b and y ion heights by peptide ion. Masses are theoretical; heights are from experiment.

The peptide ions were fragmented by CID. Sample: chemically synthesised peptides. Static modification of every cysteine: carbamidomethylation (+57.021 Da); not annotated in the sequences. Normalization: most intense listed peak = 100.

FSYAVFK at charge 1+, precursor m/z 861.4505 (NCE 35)
294.181 48 [y2]
393.250 65 [y3]
398.171 23 [b3]
464.287 42 [y4]
469.208 100 [b4]
568.277 91 [b5]
627.350 64 [y5]
714.382 26 [y6]
715.345 71 [b6]

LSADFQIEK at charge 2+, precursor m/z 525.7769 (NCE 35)
201.123 30 [b2]
276.155 8 [y2]
387.187 12 [b4]
389.239 10 [y3]
390.200 2 [y6++]
425.719 8 [y7++]
469.235 5 [y8++]
517.298 4 [y4]
534.256 3 [b5]
662.314 5 [b6]
664.366 29 [y5]
775.398 5 [b7]
779.393 38 [y6]
850.430 100 [y7]
904.441 7 [b8]
937.463 41 [y8]

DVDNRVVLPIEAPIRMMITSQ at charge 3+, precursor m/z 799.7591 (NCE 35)
234.108 2 [y2]
335.156 9 [y3]
448.240 5 [y4]
504.777 3 [b9++]
538.783 6 [y9++]
561.319 2 [b10++]
574.302 2 [y10++]
579.281 1 [y5]
625.841 4 [b11++]
638.823 1 [y11++]
661.359 15 [b12++]
699.342 2 [b6]
710.321 7 [y6]
743.891 8 [y13++]
766.428 4 [b14++]
844.478 6 [b15++]
866.422 2 [y7]
899.502 1 [y16++]
909.998 4 [b16++]
911.495 11 [b8]
975.519 41 [b17++]
977.552 1 [y17++]
979.506 1 [y8]
1032.061 100 [b18++]
1034.574 4 [y18++]
1076.559 11 [y9]
1082.584 50 [b19++]
1092.087 1 [y19++]
1121.631 1 [b10]
1126.100 48 [b20++]
1147.596 2 [y10]
1250.674 2 [b11]
1321.711 2 [b12]

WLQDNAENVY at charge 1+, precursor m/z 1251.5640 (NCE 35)
524.235 2 [y4]
543.256 3 [b4]
657.299 3 [b5]
709.315 2 [y6]
728.336 5 [b6]
824.342 2 [y7]
857.379 7 [b7]
952.401 6 [y8]
971.422 10 [b8]
1070.490 100 [b9]

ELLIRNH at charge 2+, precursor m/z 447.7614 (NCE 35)
156.077 28 [y1]
243.134 49 [b2]
270.120 22 [y2]
326.698 97 [y5++]
356.218 26 [b3]
370.227 4 [b6++]
383.240 31 [y6++]
426.221 83 [y3]
469.302 5 [b4]
539.305 100 [y4]
625.403 9 [b5]
652.389 98 [y5]
739.446 31 [b6]
765.473 1 [y6]